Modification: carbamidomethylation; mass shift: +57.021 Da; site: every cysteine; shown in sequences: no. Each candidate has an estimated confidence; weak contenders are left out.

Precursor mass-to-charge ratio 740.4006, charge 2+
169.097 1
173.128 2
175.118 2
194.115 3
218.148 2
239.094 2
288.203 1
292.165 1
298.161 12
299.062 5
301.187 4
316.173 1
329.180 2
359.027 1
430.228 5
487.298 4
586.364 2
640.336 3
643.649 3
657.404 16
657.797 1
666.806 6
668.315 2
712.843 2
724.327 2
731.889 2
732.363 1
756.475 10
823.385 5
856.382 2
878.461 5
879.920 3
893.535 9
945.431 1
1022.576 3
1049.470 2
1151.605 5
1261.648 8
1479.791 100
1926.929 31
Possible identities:
1) SLQEEHVAVAQLR | 0.99
Monoisotopic mass: 1478.7841 Da | Matched intensity: 66% | Bonds covered: 10 of 12 | Protein's organism: Homo sapiens | Measured neutral mass: 1478.787 Da | Order not fixed by the main ion series: S1-L2, A10-Q11
Labelled peaks: 175.118 y1, 288.203 y2, 487.298 y4, 586.364 y5, 657.404 y6, 756.475 y7, 893.535 y8, 1022.576 y9, 1151.605 y10, 640.336 y11²⁺, 329.180 b3, 724.327 b6, 823.385 b7, 1261.648 y11-H2O, 173.128 a2, 301.187 a3, 731.889 prec-NH3²⁺, 1479.791 prec

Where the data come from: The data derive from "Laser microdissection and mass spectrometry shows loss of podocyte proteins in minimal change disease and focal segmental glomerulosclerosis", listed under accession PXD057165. The biological source of the sample is Homo sapiens. Recorded for this sample: material: kidney glomeruli (laser-microdissected, FFPE biopsy); clinical group: control (time zero kidney transplant). For digestion, trypsin was used. Acquisition instrument: Q Exactive.